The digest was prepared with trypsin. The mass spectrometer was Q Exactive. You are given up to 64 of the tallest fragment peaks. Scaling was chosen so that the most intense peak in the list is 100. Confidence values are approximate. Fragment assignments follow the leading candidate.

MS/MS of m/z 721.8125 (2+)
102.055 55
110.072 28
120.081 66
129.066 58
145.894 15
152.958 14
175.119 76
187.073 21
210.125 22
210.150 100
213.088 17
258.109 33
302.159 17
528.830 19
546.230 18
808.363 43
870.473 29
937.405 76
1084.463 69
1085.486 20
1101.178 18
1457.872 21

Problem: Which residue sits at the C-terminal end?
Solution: R = arginine.

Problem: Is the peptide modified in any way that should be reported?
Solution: No.

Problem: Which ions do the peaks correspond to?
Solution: 175.119 y1, 808.363 y6, 937.405 y7, 1084.463 y8, 129.066 b2, 258.109 b3, 187.073 int GE, 102.055 imm E, 120.081 imm F

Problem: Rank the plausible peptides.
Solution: AGETFENEQFDR [high]

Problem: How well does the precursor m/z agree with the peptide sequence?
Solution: Theory gives m/z 721.8128; the error is then -0.4 ppm.

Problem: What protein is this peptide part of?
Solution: Probable ribosomal RNA small subunit methyltransferase B (rsmB, P94464), residues 314 to 325.

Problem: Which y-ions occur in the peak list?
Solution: y1, y6, y7 and y8.

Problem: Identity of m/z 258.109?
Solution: m/z 258.109 is b3: the first 3 residues (AGE), charge 1+.